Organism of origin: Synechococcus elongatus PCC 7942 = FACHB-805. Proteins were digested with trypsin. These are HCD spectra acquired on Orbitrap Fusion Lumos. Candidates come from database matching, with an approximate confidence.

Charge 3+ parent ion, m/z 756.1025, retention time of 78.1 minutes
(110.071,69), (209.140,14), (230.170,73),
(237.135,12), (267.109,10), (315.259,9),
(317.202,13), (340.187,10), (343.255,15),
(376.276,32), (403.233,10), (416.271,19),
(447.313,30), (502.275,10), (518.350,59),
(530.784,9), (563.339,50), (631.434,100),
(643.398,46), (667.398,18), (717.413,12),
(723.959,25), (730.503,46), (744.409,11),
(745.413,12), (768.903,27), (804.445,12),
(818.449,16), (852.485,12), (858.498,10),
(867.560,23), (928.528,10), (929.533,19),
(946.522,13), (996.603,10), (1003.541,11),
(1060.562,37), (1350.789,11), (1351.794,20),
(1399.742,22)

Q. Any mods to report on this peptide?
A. Yes, the peptide has a TMT 6/10/11-plex tag on the N-terminus and a TMT 6/10/11-plex tag on K18.

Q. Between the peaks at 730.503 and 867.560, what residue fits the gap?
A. For a gap of 137.057, the match is histidine (H), with residue mass 137.059.

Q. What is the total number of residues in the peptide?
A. Its length is 18 residues.

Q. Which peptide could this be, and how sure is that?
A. [+229.1629]-SVFPGTQGGPLEHVIAAK[+229.1629]
Chance of being right: 0.99

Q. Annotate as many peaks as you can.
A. {"imm. H": 110.071, "internal HV-CO": 209.140, "whole tag": 230.170, "internal HV": 237.135, "internal EH": 267.109, "b(1)": 317.202, "internal PLE": 340.187, "y(1)": 376.276, "b(2)": 416.271, "y(2)": 447.313, "y(3)": 518.350, "b(3)": 563.339, "y(4)": 631.434, "b(5)": 717.413, "y(5)": 730.503, "b(13)^2": 768.903, "y(15)^2": 852.485, "y(6)": 867.560, "b(7)": 946.522, "y(7)": 996.603, "b(8)": 1003.541, "b(9)": 1060.562, "b(12)": 1399.742}

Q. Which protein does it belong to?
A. Serine hydroxymethyltransferase (glyA, Q31RK5), residues 255 to 272.